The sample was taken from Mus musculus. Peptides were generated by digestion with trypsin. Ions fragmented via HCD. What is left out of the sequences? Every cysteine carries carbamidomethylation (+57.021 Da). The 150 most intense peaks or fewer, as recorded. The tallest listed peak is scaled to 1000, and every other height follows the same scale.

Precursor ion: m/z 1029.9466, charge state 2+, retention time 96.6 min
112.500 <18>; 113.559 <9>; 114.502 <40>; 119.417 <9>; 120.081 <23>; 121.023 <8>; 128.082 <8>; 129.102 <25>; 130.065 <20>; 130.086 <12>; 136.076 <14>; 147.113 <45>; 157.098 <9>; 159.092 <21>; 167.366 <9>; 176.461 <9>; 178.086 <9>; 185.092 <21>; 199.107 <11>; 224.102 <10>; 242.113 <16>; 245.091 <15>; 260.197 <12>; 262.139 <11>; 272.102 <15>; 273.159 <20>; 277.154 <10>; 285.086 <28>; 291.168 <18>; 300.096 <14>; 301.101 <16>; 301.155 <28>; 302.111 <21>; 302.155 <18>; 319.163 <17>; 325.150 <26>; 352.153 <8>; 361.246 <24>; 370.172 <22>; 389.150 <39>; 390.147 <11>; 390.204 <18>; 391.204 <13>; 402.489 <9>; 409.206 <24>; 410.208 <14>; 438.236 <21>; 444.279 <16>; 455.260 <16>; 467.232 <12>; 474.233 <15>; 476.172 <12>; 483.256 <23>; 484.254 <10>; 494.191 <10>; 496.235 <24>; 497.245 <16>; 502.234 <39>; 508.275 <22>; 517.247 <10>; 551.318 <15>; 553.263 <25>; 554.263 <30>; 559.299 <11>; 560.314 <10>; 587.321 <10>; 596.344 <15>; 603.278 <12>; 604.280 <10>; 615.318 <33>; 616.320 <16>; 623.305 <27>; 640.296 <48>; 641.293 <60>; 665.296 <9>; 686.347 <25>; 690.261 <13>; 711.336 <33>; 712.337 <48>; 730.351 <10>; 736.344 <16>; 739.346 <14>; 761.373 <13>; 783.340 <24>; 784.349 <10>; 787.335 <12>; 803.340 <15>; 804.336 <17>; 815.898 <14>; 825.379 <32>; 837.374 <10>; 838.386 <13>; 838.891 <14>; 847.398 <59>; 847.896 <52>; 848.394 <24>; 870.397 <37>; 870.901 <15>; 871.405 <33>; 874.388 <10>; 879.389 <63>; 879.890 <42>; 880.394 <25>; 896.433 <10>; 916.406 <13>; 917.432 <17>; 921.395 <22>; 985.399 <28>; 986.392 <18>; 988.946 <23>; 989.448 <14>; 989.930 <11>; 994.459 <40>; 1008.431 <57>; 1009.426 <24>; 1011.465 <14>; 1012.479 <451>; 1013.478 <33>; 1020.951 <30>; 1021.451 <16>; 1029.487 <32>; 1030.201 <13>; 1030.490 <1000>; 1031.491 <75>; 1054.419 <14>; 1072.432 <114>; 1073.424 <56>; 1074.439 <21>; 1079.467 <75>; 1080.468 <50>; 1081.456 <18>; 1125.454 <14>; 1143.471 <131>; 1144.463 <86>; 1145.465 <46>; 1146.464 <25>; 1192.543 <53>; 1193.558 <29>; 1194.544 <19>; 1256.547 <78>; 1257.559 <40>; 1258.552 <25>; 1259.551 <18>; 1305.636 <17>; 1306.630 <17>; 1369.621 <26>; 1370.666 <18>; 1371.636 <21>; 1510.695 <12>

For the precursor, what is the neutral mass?
It comes to 2057.879 Da, via (m/z − 1.00728) × 2.

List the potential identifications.
WDPSGM[Oxidation]LLASCSDDM[Oxidation]TLK 99%

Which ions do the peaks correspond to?
147.113 y1 +K | 260.197 y2 +L | 361.246 y3 +T | 508.275 y4 +M[Oxidation] | 623.305 y5 +D | 825.379 y7 +SD | 985.399 y8 +C | 1072.432 y9 +S | 1143.471 y10 +A | 1256.547 y11 +L | 1369.621 y12 +L | 787.335 y14^2+ +GM[Oxidation] | 879.389 y16^2+ +PS | 302.111 b2 +WD | 690.261 b6 | 803.340 b7 +L | 916.406 b8 +L | 129.102 y1-H2O | 130.086 y1-NH3 | 444.279 y4-CH4SO | 921.395 y8-CH4SO | 1008.431 y9-CH4SO | 1054.419 y9-H2O | 1079.467 y10-CH4SO | 1125.454 y10-H2O | 1192.543 y11-CH4SO | 1305.636 y12-CH4SO | 870.397 y16-H2O^2+ | 1257.559 b12-CH4SO | 1020.951 precursor-H2O^2+ | 224.102 internal PSG-H2O | 242.113 internal PSG | 389.150 internal PSGM[Oxidation] | 502.234 internal PSGM[Oxidation]L | 615.318 internal PSGM[Oxidation]LL | 159.092 immonium W | 616.320 internal PSGM[Oxidation]LL isotope | 870.901 y16-H2O^2+ isotope | 879.890 y16^2+ isotope | 880.394 y16^2+ 2nd isotope | 1009.426 y9-CH4SO isotope | 1021.451 precursor-H2O^2+ isotope | 1080.468 y10-CH4SO isotope | 1258.552 b12-CH4SO isotope | 1259.551 b12-CH4SO 2nd isotope | 1306.630 y12-CH4SO isotope

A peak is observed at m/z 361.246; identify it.
The peak at m/z 361.246 comes from y3, that is, the last 3 residues (TLK), charge 1+.